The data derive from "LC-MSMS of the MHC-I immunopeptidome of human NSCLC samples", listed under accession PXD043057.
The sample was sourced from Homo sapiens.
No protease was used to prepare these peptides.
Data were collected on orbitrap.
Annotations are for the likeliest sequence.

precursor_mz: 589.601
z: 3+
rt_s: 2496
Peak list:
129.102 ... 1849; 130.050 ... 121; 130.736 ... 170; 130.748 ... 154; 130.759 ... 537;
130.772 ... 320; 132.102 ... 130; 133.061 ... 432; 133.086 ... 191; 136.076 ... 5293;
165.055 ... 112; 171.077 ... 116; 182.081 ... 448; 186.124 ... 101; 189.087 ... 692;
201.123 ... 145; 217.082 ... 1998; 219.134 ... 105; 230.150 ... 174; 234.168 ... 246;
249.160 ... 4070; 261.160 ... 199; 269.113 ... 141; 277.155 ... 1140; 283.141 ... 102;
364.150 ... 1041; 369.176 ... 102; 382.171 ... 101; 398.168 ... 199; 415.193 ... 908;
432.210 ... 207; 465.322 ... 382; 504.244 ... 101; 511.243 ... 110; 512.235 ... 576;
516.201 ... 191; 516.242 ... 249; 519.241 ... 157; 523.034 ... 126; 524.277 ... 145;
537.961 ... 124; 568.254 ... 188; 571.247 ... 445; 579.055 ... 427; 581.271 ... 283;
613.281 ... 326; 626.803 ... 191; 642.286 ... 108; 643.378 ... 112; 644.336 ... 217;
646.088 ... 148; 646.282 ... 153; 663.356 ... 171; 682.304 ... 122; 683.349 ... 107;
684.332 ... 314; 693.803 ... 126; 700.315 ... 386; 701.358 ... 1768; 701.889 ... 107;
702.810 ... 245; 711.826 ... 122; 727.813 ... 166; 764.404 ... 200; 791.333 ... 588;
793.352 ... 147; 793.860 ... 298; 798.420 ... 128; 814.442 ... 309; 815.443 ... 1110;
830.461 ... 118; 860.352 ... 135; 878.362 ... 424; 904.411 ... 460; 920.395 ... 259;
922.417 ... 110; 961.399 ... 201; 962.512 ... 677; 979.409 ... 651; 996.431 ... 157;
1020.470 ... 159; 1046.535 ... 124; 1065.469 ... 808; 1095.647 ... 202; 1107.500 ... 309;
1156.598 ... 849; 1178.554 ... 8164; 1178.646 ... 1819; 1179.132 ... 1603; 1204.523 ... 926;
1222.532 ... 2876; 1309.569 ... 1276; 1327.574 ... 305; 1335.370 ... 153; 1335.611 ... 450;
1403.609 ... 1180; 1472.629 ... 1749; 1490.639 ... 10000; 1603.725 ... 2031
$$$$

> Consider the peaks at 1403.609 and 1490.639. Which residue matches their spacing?
For a gap of 87.030, the match is serine (S), with residue mass 87.032.

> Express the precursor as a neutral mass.
That works out to 1765.781 Da: (m/z − 1.00728) × 3.

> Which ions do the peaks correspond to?
182.081 is y1 +Y, 269.113 is y2 +S, 512.235 is y4 +KD, 613.281 is y5 +T, 700.315 is y6 +S, 920.395 is y8 +GY, 1403.609 is y12, 1490.639 is y13 +S, 1603.725 is y14 +L, 277.155 is b2 +YL, 904.411 is b8, 793.352 is b14++, 682.304 is y6-H2O, 1472.629 is y13-H2O, 793.860 is y14-NH3++, 415.193 is b7-H2O++, 249.160 is a2, 171.077 is ST-H2O internal, 189.087 is ST internal, 201.123 is LS internal, 230.150 is TK internal, 432.210 is STKD internal, 136.076 is imm Y

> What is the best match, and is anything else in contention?
  YLSPRDDGYSTKDSY, probability 0.99
Further peaks fit a co-eluting peptide: SEFLGKTPGQN, 2+, precursor 589.30. Ions: 133.061 is y1, 217.082 is b2, 364.150 is b3, 516.242 is y5, 644.336 is y6, 701.358 is y7, 814.442 is y8